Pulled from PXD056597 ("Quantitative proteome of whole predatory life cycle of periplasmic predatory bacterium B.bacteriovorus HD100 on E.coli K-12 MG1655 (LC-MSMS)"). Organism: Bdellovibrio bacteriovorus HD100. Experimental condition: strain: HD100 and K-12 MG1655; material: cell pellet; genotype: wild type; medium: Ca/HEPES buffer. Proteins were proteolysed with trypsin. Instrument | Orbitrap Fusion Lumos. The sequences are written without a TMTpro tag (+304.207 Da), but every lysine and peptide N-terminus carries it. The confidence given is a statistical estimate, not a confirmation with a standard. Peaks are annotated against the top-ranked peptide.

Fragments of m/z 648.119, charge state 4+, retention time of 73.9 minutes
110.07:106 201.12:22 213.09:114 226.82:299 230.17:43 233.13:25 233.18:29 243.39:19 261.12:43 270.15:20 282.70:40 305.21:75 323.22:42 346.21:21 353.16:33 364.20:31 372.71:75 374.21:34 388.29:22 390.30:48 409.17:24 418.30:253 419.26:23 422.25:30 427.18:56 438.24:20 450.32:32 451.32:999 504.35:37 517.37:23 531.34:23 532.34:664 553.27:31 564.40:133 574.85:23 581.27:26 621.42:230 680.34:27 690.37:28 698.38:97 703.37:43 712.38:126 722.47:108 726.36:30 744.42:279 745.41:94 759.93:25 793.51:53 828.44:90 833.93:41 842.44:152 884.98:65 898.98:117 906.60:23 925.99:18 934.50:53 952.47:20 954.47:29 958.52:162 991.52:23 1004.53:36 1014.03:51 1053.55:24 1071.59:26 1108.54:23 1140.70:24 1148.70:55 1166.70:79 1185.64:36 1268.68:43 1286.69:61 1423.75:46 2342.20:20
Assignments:
451.32,y1
532.34,b2
744.42,b4
418.30,b1
621.42,y3
958.52,b6
842.44,b12^2
564.40,y2
712.38,b10^2
898.98,b13^2
213.09,int PD
722.47,y4
110.07,imm. H
1166.70,y8
305.21,cleaved tag
1286.69,b9
427.18,int PDVD
1148.70,y8-H2O
934.50,b14^2
793.51,y5
390.30,a1
1423.75,b10
703.37,b10-H2O^2
261.12,int PY
1268.68,b9-H2O
833.93,b12-NH3^2
282.70,y2^2
504.35,a2
1185.64,b8
1004.53,b16-H2O^2
374.21,int PYI
353.16,int NTH
1071.59,b7
233.13,int PY-CO
759.93,y11^2
906.60,y6
574.85,y8-H2O^2
925.99,b14-NH3^2
Peptide: LNPDVDINTHPYIATGLK - 0.99
Mods: only the fixed ones; Elemental formula: C105[13C]14H191N25[15N]4O34; Bond coverage: 14 of 17; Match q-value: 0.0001; From protein: Diaminopimelate decarboxylase (lysA, Q6MM66); Species: Bdellovibrio bacteriovorus; Precursor neutral mass: 2588.447 Da; Order taken from the database: P3-D4, V5-D6, P11-Y12